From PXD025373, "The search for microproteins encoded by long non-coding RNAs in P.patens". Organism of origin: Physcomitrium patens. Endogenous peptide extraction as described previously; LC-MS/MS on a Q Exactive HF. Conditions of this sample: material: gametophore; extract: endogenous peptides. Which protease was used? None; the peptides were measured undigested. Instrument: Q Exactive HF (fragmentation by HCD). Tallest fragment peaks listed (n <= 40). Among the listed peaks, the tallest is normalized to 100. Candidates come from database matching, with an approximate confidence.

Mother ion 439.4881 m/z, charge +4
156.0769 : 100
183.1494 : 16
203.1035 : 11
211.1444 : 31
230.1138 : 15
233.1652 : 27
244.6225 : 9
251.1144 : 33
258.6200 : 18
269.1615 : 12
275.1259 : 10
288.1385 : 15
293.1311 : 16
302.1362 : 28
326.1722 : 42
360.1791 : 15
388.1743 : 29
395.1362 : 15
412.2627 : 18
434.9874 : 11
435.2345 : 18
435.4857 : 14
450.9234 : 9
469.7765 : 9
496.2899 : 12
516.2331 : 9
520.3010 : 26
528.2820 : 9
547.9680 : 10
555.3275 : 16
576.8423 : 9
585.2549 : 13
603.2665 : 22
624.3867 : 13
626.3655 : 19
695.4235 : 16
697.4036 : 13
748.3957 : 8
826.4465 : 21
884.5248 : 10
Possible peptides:
  [Acetyl]-AHHQSLTDKAKNLLH (firm)
Mods: acetylation on the N-terminus; Theoretical neutral mass: 1753.9224 Da; Precursor error: +0.5 ppm; Backbone bonds with an ion: 13 of 14; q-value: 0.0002; Protein match: Dehydrin (LOC112273317, A9T1S1); Observed mass: 1753.923 Da; Stretches of unproven order: N12-L13
Ion assignments:
156.0769	y1
251.1144	b2
258.6200	b4^2
269.1615	y2
275.1259	internal-HH
293.1311	b5-H2O^2
302.1362	b5^2
360.1791	a3
388.1743	b3
412.2627	y7^2
434.9874	precursor-H2O^4
435.2345	precursor-NH3^4
435.4857	precursor-NH3^4 iso1
469.7765	y8^2
496.2899	y4
516.2331	b4
520.3010	y9^2
547.9680	y14^3
576.8423	y10^2
585.2549	b5-H2O
603.2665	b5
624.3867	y5
695.4235	y6